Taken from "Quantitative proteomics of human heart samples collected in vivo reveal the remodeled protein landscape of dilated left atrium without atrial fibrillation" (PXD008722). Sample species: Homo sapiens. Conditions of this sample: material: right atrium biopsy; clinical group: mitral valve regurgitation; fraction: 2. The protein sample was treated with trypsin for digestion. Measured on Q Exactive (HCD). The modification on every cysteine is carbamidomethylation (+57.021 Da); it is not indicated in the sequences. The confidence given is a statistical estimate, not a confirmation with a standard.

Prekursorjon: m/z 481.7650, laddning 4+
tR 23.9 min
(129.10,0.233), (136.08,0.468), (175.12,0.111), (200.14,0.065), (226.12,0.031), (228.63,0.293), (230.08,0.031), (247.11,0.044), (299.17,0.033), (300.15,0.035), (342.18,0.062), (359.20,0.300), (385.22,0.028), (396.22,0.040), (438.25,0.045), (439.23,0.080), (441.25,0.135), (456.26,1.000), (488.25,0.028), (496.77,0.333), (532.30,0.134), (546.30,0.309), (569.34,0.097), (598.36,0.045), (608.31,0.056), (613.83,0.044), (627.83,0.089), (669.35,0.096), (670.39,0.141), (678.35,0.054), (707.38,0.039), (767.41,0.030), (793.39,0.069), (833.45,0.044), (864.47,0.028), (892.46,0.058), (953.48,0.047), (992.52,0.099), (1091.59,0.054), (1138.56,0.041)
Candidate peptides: {"AKGQPREPQVYTLPPSR": "high"}
Modified residues: none; Chemical formula: C85H138N26O25; Share of listed intensity explained: 80%
Peak assignments:
mz,ion
136.08,imm. Y
175.12,y1+
200.14,b2+
226.12,int QP
228.63,y4++
342.18,y3-NH3+
359.20,y3+
385.22,b4+
438.25,y4-H2O+
439.23,y4-NH3+
456.26,y4+
488.25,b9-NH3++
496.77,b9++
546.30,b10++
569.34,y5+
608.31,int PREPQ
627.83,b11++
669.35,b12-H2O++
670.39,y6+
678.35,b12++
707.38,int PREPQV
767.41,b7+
833.45,y7+
864.47,b8+
992.52,b9+
1091.59,b10+